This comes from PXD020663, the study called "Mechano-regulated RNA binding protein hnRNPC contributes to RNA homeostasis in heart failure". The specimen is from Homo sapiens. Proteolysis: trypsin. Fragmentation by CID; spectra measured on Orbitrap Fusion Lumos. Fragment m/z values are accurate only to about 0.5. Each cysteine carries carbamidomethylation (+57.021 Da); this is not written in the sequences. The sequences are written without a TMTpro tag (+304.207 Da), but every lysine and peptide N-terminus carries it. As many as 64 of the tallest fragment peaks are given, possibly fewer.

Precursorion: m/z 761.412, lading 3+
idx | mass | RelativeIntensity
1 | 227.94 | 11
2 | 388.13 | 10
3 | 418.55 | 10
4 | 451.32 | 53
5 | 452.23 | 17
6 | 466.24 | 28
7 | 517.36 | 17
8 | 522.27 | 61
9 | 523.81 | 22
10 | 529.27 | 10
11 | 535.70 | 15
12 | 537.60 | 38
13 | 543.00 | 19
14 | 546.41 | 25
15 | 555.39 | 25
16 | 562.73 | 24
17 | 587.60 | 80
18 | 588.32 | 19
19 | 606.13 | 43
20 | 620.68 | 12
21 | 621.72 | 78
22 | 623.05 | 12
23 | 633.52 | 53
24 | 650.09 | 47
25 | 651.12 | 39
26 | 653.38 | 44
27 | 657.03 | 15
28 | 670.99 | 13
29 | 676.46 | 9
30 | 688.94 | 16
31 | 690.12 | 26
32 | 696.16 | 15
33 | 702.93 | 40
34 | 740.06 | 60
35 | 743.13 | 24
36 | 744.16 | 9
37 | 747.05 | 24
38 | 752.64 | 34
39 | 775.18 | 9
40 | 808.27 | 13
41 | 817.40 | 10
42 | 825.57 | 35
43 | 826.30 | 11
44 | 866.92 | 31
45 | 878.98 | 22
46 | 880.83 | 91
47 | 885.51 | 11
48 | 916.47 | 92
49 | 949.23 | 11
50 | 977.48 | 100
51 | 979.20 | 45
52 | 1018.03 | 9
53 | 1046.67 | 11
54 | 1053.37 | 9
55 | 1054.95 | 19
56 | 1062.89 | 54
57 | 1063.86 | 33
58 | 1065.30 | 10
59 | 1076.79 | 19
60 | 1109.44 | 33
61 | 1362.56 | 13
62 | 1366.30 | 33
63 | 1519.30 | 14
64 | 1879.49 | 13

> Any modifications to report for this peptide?
No, nothing to report.

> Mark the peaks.
y1 +K (451.32); y2 +A (522.27); y3 +Q (650.09); y7 (1109.44); y7 2+ (555.39); y9 2+ +PV (653.38); b5 (977.48); b6 2+ +P (537.60); b9 2+ +VCA (702.93); b11 2+ +DL (817.40); b12 2+ +Q (880.83); b13 2+ +A (916.47); y7-H2O 2+ (546.41); b7 2+ or b12 3+ (587.60); b11-H2O 2+ or b11-NH3 2+ (808.27); y1 M+1 (452.23)

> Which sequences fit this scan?
RYESHPVCADLQAK - 99%

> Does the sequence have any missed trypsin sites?
1; cleavage was missed after R1.